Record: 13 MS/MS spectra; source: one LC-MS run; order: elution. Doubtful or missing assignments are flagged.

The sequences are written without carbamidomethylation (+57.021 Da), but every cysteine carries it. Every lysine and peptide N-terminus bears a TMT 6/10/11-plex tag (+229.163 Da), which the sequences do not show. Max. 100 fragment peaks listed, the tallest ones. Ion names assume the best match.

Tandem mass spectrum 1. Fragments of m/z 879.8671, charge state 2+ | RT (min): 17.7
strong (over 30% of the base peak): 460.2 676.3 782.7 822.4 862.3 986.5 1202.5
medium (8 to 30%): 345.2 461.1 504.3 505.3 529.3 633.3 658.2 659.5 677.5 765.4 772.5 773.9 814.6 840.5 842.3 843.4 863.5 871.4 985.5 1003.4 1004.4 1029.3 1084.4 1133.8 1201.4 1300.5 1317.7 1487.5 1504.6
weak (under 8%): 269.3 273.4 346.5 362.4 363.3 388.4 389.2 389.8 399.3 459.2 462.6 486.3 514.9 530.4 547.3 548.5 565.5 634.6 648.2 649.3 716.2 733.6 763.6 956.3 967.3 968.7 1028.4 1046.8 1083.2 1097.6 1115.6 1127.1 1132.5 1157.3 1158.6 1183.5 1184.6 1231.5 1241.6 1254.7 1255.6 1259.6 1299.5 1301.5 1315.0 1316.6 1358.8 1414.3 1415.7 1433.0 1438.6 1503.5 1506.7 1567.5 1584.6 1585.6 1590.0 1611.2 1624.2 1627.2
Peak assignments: 504.3 -> y4, 633.3 -> y5, 986.5 -> y8, 1299.5 -> y11, 345.2 -> b1, 460.2 -> b2, 547.3 -> b3, 676.3 -> b4, 1255.6 -> b9, 1584.6 -> b12, 985.5 -> y9-H3PO4, 1201.4 -> y11-H3PO4, 1316.6 -> y12-H3PO4, 529.3 -> b3-H2O, 658.2 -> b4-H2O, 842.3 -> b6-H3PO4, 1028.4 -> b8-H3PO4, 1157.3 -> b9-H3PO4, 648.2 -> a4, 461.1 -> b2 M+1, 548.5 -> b3 M+1, 677.5 -> b4 M+1, 1585.6 -> b12 M+1
Match: DDSEPS(ph)GEETVER, confident, 98%
Theoretical neutral mass: 1757.7196 Da | Residues the ladder does not order: S6-E8, T10-E12

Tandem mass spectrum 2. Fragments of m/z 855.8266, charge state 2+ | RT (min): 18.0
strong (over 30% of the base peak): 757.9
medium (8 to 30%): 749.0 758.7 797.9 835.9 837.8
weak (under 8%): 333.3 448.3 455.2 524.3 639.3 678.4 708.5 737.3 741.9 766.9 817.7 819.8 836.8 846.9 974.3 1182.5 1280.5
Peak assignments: 333.3 -> y3, 448.3 -> y4, 678.4 -> y6, 974.3 -> y8, 737.3 -> b5, 524.3 -> b4-H3PO4, 639.3 -> b5-H3PO4, 1280.5 -> b10-H3PO4, 846.9 -> prec-H2O^2
Match: GPAS(ph)DS(ph)ETEDASR, fairly confident, 85%; else something else, doubtful, 15%
Theoretical neutral mass: 1709.6386 Da | Residues the ladder does not order: G1-D5, S6-E7, T8-E9, A11-R13

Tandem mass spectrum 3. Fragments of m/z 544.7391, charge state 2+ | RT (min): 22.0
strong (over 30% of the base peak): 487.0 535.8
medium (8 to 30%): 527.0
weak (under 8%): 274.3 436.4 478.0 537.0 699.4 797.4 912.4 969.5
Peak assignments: 797.4 -> b5, 912.4 -> b6, 969.5 -> b7, 699.4 -> b5-H3PO4, 535.8 -> prec-H2O^2
Match: TEGS(ph)LDGT, leaning, 70%; else T(ph)EGSLDGT, doubtful, 20%

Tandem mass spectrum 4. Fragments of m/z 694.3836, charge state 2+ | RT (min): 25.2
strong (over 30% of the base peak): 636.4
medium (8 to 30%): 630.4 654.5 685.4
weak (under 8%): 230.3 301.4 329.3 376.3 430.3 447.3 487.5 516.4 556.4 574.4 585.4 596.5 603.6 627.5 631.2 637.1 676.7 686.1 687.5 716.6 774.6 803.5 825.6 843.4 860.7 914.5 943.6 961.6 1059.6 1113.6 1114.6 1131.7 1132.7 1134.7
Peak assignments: 376.3 -> y1, 447.3 -> y2, 329.3 -> b1, 574.4 -> b4, 687.5 -> b5, 774.6 -> b6, 516.4 -> y3-H3PO4, 716.6 -> y5-H3PO4, 803.5 -> y6-H3PO4, 961.6 -> y8-H3PO4, 843.4 -> b7-H3PO4, 914.5 -> b8-H3PO4, 685.4 -> prec-H2O^2
Match: VTGSLSS(ph)AK, fairly confident, 95%
Theoretical neutral mass: 1386.7525 Da | Residues the ladder does not order: T2-S4

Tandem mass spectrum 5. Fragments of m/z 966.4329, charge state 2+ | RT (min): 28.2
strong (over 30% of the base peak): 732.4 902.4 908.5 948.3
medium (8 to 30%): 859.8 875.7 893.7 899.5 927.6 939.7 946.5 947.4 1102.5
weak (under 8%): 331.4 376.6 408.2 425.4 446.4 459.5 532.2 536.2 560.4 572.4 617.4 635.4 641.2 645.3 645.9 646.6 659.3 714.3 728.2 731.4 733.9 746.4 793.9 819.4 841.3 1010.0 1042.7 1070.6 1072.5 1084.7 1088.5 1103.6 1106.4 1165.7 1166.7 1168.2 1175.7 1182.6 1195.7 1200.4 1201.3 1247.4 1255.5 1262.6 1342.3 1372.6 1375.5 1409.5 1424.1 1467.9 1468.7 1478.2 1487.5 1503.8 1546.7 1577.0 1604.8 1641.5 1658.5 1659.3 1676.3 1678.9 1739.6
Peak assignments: 425.4 -> y3, 572.4 -> y4, 659.3 -> y5, 746.4 -> y6, 859.8 -> y7, 946.5 -> y8, 1200.4 -> y10, 459.5 -> b2, 560.4 -> b3, 617.4 -> b4, 732.4 -> b5, 819.4 -> b6, 841.3 -> y7-H2O, 1102.5 -> y10-H3PO4, 1375.5 -> y13-H3PO4, 1503.8 -> y14-H3PO4, 714.3 -> b5-H2O, 1088.5 -> b9-H3PO4, 1175.7 -> b10-H3PO4, 1255.5 -> b10-H2O, 1262.6 -> b11-H3PO4, 1409.5 -> b12-H3PO4, 1103.6 -> y10-H3PO4 M+1, 1201.3 -> y10 M+1
Match: TQTGDSS(ph)SISSFSYR, fairly confident, 85%; else TQTGDS(ph)SSISSFSYR, doubtful, 5%
Theoretical neutral mass: 1930.8513 Da | Residues the ladder does not order: T1-Q2, S13-R15

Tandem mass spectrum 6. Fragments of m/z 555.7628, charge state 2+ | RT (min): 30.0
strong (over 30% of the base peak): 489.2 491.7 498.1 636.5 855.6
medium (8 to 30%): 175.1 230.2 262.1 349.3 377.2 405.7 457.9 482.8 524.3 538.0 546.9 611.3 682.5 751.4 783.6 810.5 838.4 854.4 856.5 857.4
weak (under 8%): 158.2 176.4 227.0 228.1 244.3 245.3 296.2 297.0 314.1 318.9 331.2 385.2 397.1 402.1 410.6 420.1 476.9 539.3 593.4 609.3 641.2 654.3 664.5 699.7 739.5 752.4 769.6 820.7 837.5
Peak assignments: 175.1 -> y1, 377.2 -> b1, 524.3 -> b2, 611.3 -> b3, 682.5 -> b4, 158.2 -> y1-NH3, 244.3 -> y2-H3PO4, 331.2 -> y3-H3PO4, 402.1 -> y4-H3PO4, 489.2 -> y5-H3PO4, 245.3 -> y5-H3PO4^2, 593.4 -> b3-H2O, 664.5 -> b4-H2O, 751.4 -> b5-H2O, 838.4 -> b6-H3PO4, 349.3 -> a1, 654.3 -> a4, 546.9 -> prec-H2O^2
Match: FFSASS(ph)R, fairly confident, 95%
Theoretical neutral mass: 1109.5110 Da | Residues the ladder does not order: S5-S6

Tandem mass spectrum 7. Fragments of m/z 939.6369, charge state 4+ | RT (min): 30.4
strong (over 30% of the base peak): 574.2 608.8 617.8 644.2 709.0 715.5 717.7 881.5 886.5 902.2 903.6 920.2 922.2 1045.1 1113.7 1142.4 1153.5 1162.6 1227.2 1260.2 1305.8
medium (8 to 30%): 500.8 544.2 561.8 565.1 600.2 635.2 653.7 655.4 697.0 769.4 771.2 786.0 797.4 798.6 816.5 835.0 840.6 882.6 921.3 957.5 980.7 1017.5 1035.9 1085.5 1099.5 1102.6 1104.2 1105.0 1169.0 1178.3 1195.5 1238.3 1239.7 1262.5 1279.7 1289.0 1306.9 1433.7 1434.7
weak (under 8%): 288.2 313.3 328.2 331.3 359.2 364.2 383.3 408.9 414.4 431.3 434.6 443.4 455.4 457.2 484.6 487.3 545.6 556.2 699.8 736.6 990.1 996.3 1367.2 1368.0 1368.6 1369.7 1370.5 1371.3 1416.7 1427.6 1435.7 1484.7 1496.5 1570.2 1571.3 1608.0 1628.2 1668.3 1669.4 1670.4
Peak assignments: 364.2 -> y3, 1238.3 -> y11, 1496.5 -> y13, 1113.7 -> y18^2, 1305.8 -> y22^2, 359.2 -> b1, 487.3 -> b2, 600.2 -> b3, 715.5 -> b4, 816.5 -> b5, 903.6 -> b6, 1017.5 -> b7, 1433.7 -> b11, 1195.5 -> b18^2, 771.2 -> y6-H2O, 886.5 -> b6-NH3, 1416.7 -> b11-NH3, 1371.3 -> b22-H3PO4^2, 331.3 -> a1, 1434.7 -> b11 M+1
Match: EQLDTSNESAEPKAEGDEEGPS(ph)GAS(ph)EEEDT, leaning, 80%; else EQLDTSNESAEPKAEGDEEGPS(ph)GASEEEDT(ph), doubtful, 5%; else EQLDTSNESAEPKAEGDEEGPSGAS(ph)EEEDT(ph), doubtful, 5%

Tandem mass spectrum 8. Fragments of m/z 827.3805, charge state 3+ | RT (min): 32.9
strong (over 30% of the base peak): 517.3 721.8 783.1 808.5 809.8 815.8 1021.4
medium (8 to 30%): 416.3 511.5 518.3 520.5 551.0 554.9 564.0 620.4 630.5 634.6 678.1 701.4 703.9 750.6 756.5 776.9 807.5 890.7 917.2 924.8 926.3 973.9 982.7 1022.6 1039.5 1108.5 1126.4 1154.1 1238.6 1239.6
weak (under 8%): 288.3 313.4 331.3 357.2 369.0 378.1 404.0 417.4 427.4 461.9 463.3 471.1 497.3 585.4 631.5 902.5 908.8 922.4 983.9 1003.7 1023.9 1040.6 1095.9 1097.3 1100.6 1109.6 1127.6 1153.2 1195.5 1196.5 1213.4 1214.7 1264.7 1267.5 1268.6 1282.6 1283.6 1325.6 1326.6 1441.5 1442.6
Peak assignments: 288.3 -> y2, 416.3 -> y3, 517.3 -> y4, 630.5 -> y5, 701.4 -> y6, 902.5 -> y8, 1100.6 -> y10, 551.0 -> y10^2, 1267.5 -> y11, 634.6 -> y11^2, 678.1 -> y12^2, 1441.5 -> y13, 721.8 -> y13^2, 331.3 -> b1, 1039.5 -> b8, 520.5 -> b8^2, 1126.4 -> b9, 564.0 -> b9^2, 1213.4 -> b10, 890.7 -> b15^2, 926.3 -> b16^2, 982.7 -> b17^2, 585.4 -> y11-H3PO4^2, 922.4 -> b7-H2O, 1021.4 -> b8-H2O, 1108.5 -> b9-H2O, 1282.6 -> b11-H3PO4, 917.2 -> b16-H2O^2, 417.4 -> y3 M+1, 518.3 -> y4 M+1, 631.5 -> y5 M+1, 1022.6 -> b8-H2O M+1, 1040.6 -> b8 M+1, 1127.6 -> b9 M+1, 1268.6 -> y11 M+1, 1283.6 -> b11-H3PO4 M+1, 1442.6 -> y13 M+1
Match: TGSS(ph)PNSVSSS(ph)PTNSAITQLR, leaning, 65%; else TGS(ph)SPNSVSSS(ph)PTNSAITQLR, doubtful, 25%

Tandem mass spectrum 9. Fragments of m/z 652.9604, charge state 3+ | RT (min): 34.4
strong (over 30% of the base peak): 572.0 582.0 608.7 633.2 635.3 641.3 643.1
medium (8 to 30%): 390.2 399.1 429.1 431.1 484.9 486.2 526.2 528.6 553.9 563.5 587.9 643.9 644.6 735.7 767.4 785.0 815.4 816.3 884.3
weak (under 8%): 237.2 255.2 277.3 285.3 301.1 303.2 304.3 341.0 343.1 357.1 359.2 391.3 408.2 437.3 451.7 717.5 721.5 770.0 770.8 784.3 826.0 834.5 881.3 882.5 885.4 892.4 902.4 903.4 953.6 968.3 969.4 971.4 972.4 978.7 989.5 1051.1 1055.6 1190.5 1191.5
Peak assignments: 303.2 -> y2, 390.2 -> y3, 767.4 -> y6, 881.3 -> y7, 968.3 -> y8, 484.9 -> y8^2, 528.6 -> y9^2, 572.0 -> y10^2, 815.4 -> b5, 902.4 -> b6, 989.5 -> b7, 1190.5 -> b9, 784.3 -> b12^2, 717.5 -> b5-H3PO4, 884.3 -> b6-H2O, 971.4 -> b7-H2O, 735.7 -> b12-H3PO4^2, 391.3 -> y3 M+1, 816.3 -> b5 M+1, 885.4 -> b6-H2O M+1, 903.4 -> b6 M+1, 969.4 -> y8 M+1, 972.4 -> b7-H2O M+1, 1191.5 -> b9 M+1
Match: SFS(ph)LASSSNS(ph)PISQR, tentative, 55%; else S(ph)FSLASSSNS(ph)PISQR, tentative, 45%

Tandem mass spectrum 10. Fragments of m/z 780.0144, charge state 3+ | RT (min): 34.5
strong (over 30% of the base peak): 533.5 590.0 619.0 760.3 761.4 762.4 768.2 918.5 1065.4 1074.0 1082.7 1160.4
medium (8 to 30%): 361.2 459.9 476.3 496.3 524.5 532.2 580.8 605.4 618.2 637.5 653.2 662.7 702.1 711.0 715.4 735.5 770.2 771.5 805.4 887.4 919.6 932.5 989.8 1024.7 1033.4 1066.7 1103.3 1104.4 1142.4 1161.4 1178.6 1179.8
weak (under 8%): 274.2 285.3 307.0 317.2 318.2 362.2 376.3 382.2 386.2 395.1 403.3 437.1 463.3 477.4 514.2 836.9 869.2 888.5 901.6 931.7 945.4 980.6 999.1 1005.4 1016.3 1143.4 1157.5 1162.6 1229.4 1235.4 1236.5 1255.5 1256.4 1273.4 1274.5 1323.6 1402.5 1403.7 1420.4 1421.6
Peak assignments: 274.2 -> y2, 361.2 -> y3, 476.3 -> y4, 887.4 -> y7, 1016.3 -> y8, 1103.3 -> y9, 1160.4 -> y10, 1273.4 -> y11, 637.5 -> y11^2, 1420.4 -> y12, 711.0 -> y12^2, 317.2 -> b1, 532.2 -> b3, 805.4 -> b6, 918.5 -> b7, 1065.4 -> b8, 1178.6 -> b9, 590.0 -> b9^2, 618.2 -> b10^2, 989.8 -> b16^2, 1082.7 -> b18^2, 869.2 -> y7-H2O, 1005.4 -> y9-H3PO4, 1142.4 -> y10-H2O, 1255.5 -> y11-H2O, 514.2 -> b3-H2O, 980.6 -> b16-H2O^2, 376.3 -> a2, 459.9 -> y8-H3PO4^2 or b7^2, 580.8 -> y10^2 or b9-H2O^2, 1033.4 -> b17^2 or b18-H3PO4^2, 362.2 -> y3 M+1, 477.4 -> y4 M+1, 888.5 -> y7 M+1, 919.6 -> b7 M+1, 1104.4 -> y9 M+1, 1161.4 -> y10 M+1, 1179.8 -> b9 M+1, 1256.4 -> y11-H2O M+1, 1274.5 -> y11 M+1, 1421.6 -> y12 M+1
Match: SSQSEGIFLGSES(ph)DEDSVR, confident, 98%
Theoretical neutral mass: 2337.0212 Da | Residues the ladder does not order: S2-Q3, S4-G6, S13-E15

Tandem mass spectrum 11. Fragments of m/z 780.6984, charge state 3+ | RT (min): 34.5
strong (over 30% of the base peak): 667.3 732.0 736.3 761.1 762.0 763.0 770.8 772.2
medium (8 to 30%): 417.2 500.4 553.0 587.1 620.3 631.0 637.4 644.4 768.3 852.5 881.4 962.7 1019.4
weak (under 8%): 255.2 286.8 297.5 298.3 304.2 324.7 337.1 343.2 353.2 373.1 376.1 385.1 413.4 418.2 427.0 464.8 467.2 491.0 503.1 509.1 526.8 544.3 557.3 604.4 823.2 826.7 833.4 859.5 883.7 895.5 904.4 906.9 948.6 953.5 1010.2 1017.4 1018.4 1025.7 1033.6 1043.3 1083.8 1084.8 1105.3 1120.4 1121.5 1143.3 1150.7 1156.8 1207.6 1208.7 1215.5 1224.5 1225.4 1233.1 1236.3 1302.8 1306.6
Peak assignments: 304.2 -> y2, 417.2 -> y3, 637.4 -> y5, 895.5 -> y7, 1236.3 -> y10, 343.2 -> b1, 557.3 -> b3, 644.4 -> b4, 859.5 -> b6, 1017.4 -> b8, 553.0 -> b9^2, 852.5 -> b14^2, 881.4 -> b15^2, 962.7 -> b16^2, 1019.4 -> b17^2, 620.3 -> y5-NH3, 587.1 -> b10-H3PO4^2, 631.0 -> b11-H3PO4^2, 953.5 -> b16-H2O^2, 418.2 -> y3 M+1
Match: ITLSSQSASS(ph)SSEEGYLER, doubtful, 35%; else ITLSSQSASSS(ph)SEEGYLER, doubtful, 25%; else ITLSSQSASSSS(ph)EEGYLER, doubtful, 15%; else ITLSSQSAS(ph)SSSEEGYLER, doubtful, 10%; else something else, doubtful, 15%

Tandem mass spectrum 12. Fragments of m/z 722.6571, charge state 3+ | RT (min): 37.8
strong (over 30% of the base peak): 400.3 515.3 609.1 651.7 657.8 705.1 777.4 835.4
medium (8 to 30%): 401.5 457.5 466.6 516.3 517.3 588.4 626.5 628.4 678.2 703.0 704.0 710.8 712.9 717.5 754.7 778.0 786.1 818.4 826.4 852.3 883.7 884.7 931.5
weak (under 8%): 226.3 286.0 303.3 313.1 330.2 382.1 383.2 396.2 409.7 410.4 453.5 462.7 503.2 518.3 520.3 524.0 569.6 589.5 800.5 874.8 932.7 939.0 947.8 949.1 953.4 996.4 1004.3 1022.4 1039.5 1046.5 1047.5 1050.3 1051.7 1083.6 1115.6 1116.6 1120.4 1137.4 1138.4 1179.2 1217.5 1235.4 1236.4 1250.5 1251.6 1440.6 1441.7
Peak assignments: 400.3 -> y3, 515.3 -> y4, 628.4 -> y5, 852.3 -> y7, 953.4 -> y8, 1120.4 -> y9, 1235.4 -> y10, 588.4 -> b4, 717.5 -> b5, 818.4 -> b6, 931.5 -> b7, 466.6 -> b7^2, 1046.5 -> b8, 524.0 -> b8^2, 657.8 -> b10^2, 826.4 -> b13^2, 1022.4 -> y9-H3PO4, 1137.4 -> y10-H3PO4, 569.6 -> y10-H3PO4^2, 1250.5 -> y11-H3PO4, 800.5 -> b6-H2O, 1115.6 -> b9-H3PO4, 609.1 -> b10-H3PO4^2, 1440.6 -> b12-H3PO4, 777.4 -> b13-H3PO4^2 or y6-H2O, 835.4 -> b14-H3PO4^2 or y7-NH3, 883.7 -> b15-H3PO4^2 or b14^2, 516.3 -> y4 M+1, 589.5 -> b4 M+1, 1116.6 -> b9-H3PO4 M+1, 1138.4 -> y10-H3PO4 M+1, 1236.4 -> y10 M+1, 1251.6 -> y11-H3PO4 M+1, 1441.7 -> b12-H3PO4 M+1
Match: SSLAETLDS(ph)TGS(ph)LDPQR, fairly confident, 90%; else SSLAETLDST(ph)GS(ph)LDPQR, doubtful, 5%
Theoretical neutral mass: 2164.9493 Da | Residues the ladder does not order: S1-A4, G11-S12, P15-R17

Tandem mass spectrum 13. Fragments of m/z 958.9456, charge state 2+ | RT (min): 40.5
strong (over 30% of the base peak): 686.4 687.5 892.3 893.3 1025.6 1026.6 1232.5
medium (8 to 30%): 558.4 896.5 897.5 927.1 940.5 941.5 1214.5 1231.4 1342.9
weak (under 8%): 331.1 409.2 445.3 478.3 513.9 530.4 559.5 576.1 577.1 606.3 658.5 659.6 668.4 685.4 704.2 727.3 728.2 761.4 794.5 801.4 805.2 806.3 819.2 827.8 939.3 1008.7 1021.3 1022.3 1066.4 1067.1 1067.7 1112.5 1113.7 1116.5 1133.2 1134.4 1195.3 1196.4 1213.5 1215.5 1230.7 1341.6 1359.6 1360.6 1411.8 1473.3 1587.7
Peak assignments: 409.2 -> y3, 576.1 -> y4, 704.2 -> y5, 805.2 -> y6, 892.3 -> y7, 1021.3 -> y8, 1134.4 -> y9, 1231.4 -> y10, 1359.6 -> y11, 445.3 -> b2, 558.4 -> b3, 686.4 -> b4, 896.5 -> b6, 1025.6 -> b7, 1112.5 -> b8, 478.3 -> y4-H3PO4, 606.3 -> y5-H3PO4, 1116.5 -> y9-H2O, 1214.5 -> y10-NH3, 668.4 -> b4-H2O, 1008.7 -> b7-NH3, 530.4 -> a3, 658.5 -> a4, 559.5 -> b3 M+1, 577.1 -> y4 M+1, 687.5 -> b4 M+1, 806.3 -> y6 M+1, 1022.3 -> y8 M+1, 1215.5 -> y10-NH3 M+1
Match: TNLQPLESTQS(ph)QDF, confident, 99%
Theoretical neutral mass: 1915.8767 Da | Residues the ladder does not order: T1-N2, Q12-F14

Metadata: The sample was obtained from Homo sapiens. RIPA lysis, FASP trypsin/LysC digestion, TMT10-plex labelling, TiO2 and Fe-NTA phosphopeptide enrichment, basic pH RP fractionation into 18 super-fractions, nanoLC C18, Orbitrap Fusion Lumos SPS-MS3. Recorded for this sample: strain: ALL-5 primary acute lymphoblastic leukemia cells; material: cells (G1 phase, elutriated); health: acute lymphoblastic leukemia; medium: Iscove's Modified Dulbecco's Medium with supplements; extract: phosphopeptide enriched (TiO2 and Fe-NTA). The sample was digested using trypsin. Measured on Orbitrap Fusion Lumos. Low-resolution MS/MS; allow 0.5 m/z on fragment masses.